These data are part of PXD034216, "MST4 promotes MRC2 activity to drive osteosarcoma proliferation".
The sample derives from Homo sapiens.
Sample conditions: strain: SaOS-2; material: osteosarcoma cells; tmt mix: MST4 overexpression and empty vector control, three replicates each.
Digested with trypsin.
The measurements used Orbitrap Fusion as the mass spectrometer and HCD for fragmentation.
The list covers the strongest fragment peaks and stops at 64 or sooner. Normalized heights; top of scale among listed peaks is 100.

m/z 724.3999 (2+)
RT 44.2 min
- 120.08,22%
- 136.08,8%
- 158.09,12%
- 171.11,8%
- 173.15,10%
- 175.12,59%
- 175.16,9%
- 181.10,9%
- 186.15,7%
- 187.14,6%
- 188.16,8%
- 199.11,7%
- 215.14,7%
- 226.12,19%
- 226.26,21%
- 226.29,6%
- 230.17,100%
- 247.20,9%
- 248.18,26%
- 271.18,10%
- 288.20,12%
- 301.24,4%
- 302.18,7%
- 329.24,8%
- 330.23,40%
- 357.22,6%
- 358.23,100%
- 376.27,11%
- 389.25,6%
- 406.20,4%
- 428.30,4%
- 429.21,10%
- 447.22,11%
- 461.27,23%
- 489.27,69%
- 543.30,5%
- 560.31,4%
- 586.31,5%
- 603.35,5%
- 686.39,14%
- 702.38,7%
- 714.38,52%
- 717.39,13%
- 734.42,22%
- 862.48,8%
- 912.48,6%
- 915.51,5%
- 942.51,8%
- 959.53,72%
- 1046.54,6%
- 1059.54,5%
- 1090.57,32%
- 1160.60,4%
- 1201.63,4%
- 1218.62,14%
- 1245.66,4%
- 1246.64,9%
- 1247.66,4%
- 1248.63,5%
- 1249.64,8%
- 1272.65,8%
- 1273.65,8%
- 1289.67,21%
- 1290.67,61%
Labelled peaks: b1 = 358.23, intact tag = 230.17, y8 = 959.53, b2 = 489.27, y1 = 175.12, b4 = 714.38, a1 = 330.23, y9 = 1090.57, a2 = 461.27, y6 = 734.42, immonium F = 120.08, internal PQ = 226.12, a4 = 686.39, y6-NH3 = 717.39, y2 = 288.20, y1-NH3 = 158.09, internal PTFT = 447.22, y2-NH3 = 271.18, internal PT-H2O = 181.10, internal PT-CO = 171.11, y8-NH3 = 942.51, y7 = 862.48, internal TL = 215.14, internal PT = 199.11, internal TL-CO = 187.14, b6 = 912.48, y3 = 389.25, b7 = 1059.54, internal PTFTL = 560.31, b8 = 1160.60
Match: [TMT6plex]-QMPQPTFTLR, secure
Modified residues: a TMT 6/10/11-plex tag on the N-terminus
Precursor mass error: -0.3 ppm
Share of listed intensity explained: 69%
Backbone bonds with an ion: 8 of 9
Source protein: Caspase-8 (CASP8, Q14790)
Organism: Homo sapiens
Observed mass: 1446.785 Da